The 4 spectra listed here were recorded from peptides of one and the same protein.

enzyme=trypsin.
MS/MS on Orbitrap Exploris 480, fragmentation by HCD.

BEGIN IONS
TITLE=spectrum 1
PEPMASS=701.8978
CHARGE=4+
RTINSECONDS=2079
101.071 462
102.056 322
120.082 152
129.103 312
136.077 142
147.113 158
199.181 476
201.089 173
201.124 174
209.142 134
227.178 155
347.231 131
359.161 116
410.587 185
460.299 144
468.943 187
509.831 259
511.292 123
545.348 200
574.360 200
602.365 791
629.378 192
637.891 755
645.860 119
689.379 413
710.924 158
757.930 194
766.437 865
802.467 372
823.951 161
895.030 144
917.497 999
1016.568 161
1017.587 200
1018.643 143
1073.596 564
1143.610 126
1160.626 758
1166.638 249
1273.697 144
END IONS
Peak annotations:
101.07 imm. Q
102.06 imm. E
129.10 y1-H2O
147.11 y1
199.18 a2
201.09 internal AE
201.12 internal IS
227.18 b2
347.23 y3
359.16 internal SGVD
460.30 b9^2
509.83 b10^2
511.29 b15^3
545.35 b11^2
574.36 y5
602.37 b12^2
629.38 b13-NH3^2
637.89 b13^2
689.38 y6
757.93 b15-NH3^2
766.44 b15^2
802.47 y7
917.50 y8
1016.57 y9
1018.64 b10
1073.60 y10
1143.61 y11-NH3
1160.63 y11
1273.70 y12
ID: IIGKVLHSAVANAEQISGVDIDNLTVK [99%]

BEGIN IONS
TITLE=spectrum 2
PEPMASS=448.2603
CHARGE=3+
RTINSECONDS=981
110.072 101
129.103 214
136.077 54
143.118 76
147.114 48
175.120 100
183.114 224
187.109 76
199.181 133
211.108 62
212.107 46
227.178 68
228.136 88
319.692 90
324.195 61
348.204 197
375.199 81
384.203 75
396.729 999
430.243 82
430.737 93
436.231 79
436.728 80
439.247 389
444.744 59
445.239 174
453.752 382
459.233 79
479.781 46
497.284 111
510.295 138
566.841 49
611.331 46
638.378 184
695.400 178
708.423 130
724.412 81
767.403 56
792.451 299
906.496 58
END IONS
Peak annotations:
110.07 imm. H
175.12 y1
183.11 a2
199.18 internal II-CO
211.11 b2
227.18 internal II
228.14 internal IN
319.69 y5^2
324.20 b3
348.20 y6^2
396.73 y7^2
444.74 y8-H2O^2
445.24 y8-NH3^2
453.75 y8^2
510.30 y9^2
566.84 y10^2
638.38 y5
695.40 y6
792.45 y7
906.50 y8
ID: [Gln->pyro-Glu]-QVIINPGPTHKR [99%]

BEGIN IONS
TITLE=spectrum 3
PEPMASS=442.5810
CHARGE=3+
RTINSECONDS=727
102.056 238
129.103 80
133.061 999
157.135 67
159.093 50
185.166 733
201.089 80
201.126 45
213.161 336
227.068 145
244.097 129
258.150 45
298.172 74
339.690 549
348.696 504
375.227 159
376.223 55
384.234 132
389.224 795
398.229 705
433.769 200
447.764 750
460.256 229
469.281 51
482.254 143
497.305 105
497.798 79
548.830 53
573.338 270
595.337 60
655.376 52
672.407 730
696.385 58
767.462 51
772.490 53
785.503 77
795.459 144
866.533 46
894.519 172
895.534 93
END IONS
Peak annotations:
102.06 imm. E
133.06 y1
201.09 internal AE
201.13 internal TV
244.10 y2-H2O
298.17 b5^2
339.69 b6-H2O^2
348.70 b6^2
389.22 b7-H2O^2
398.23 b7^2
447.76 b8^2
482.25 b4
497.31 b9^2
595.34 b5
696.39 b6
767.46 a7
795.46 b7
866.53 a8
894.52 b8
ID: RTSHITVVVAEN [99%]

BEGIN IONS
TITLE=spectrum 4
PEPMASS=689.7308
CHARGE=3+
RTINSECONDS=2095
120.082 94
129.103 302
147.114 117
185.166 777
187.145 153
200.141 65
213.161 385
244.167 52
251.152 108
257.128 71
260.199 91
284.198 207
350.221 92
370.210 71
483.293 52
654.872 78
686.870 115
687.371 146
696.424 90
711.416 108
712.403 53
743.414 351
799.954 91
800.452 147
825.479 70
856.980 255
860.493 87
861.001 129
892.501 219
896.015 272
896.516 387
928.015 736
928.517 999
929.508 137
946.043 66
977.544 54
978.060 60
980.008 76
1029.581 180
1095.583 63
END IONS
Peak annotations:
129.10 y1-H2O
147.11 y1
185.17 a2
187.15 y3^2
213.16 b2
244.17 y4^2
257.13 internal AAN
260.20 y2
284.20 b3
370.21 internal AANI
654.87 y12-CH4SO^2
686.87 y12^2
687.37 y12^2 13C
711.42 y13-CH4SO^2
743.41 y13^2
799.95 y14^2
800.45 y14^2 13C
856.98 y15^2
860.49 y16-CH4SO^2
861.00 y16-CH4SO^2 13C
892.50 y16^2
896.02 y17-CH4SO^2
896.52 y17-CH4SO^2 13C
928.02 y17^2
928.52 y17^2 13C
977.54 y18^2
ID: LVAANILGRPVEEAM[Oxidation]NILK [99%]

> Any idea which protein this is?
Large ribosomal subunit protein uL22 (rplV, A0A4P6HSR6, Solidesulfovibrio carbinolicus).

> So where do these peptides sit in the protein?
LVAANILGRPVEEAMNILK (19-37), IIGKVLHSAVANAEQISGVDIDNLTVK (46-72), QVIINPGPTHKR (73-84), RTSHITVVVAEN (99-110).

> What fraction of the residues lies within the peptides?
A total of 70 of 110 residues (64%).